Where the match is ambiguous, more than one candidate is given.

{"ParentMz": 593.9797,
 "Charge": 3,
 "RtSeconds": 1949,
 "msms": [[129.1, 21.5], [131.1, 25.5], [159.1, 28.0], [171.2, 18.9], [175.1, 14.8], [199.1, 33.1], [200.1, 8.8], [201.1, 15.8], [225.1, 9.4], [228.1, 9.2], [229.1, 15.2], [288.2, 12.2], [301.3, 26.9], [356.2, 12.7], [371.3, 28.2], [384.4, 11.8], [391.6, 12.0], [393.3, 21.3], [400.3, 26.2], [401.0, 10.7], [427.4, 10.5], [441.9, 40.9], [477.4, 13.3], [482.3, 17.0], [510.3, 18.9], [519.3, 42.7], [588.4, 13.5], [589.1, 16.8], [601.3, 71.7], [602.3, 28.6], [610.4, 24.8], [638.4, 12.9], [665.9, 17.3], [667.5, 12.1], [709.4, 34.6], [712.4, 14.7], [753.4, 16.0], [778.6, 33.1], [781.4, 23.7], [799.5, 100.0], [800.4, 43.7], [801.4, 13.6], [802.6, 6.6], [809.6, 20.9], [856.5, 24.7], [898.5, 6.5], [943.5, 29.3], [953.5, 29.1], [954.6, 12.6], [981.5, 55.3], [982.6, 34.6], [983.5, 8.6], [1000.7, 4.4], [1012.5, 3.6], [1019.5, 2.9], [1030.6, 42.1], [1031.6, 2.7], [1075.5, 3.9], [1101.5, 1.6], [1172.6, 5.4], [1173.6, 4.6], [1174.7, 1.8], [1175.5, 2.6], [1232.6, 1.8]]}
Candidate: VEDSRTPPVPTPSEIR
Posterior probability: 99%
Error: +0.6 ppm
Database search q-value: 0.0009
Protein: Nucleolar protein 1 (Nop2, E9QN31)
Location: 702-717
Organism: Mus musculus
Residues whose order the peaks leave open: V1-E2, D3-P7, P10-T11, P12-E14
Matched peaks: 799.5 [y7]; 601.3 [y5]; 981.5 [b9]; 800.4 [y7 isotope]; 441.9 [b8++]; 982.6 [b9 isotope]; 602.3 [y5 isotope]; 301.3 [y5++]; 400.3 [y3-NH3 or y7++]; 781.4 [y7-H2O]; 393.3 [b7++]; 482.3 [b9-H2O++]; 201.1 [a2]; 229.1 [b2]; 175.1 [y1]; 288.2 [y2]; 898.5 [y8]; 1075.5 [y10-NH3]

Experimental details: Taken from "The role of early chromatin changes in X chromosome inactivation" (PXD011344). This one is from Mus musculus. Experimental condition: strain: TX1072 female embryonic stem cell line or derived clone; material: embryonic stem cell nuclear extract; extract: anti-FLAG immunoprecipitation, on-bead digest. Proteolysis: trypsin. Recorded with HCD fragmentation (instrument: Orbitrap Fusion). Fragment masses are of low resolution, good to about 0.5 m/z.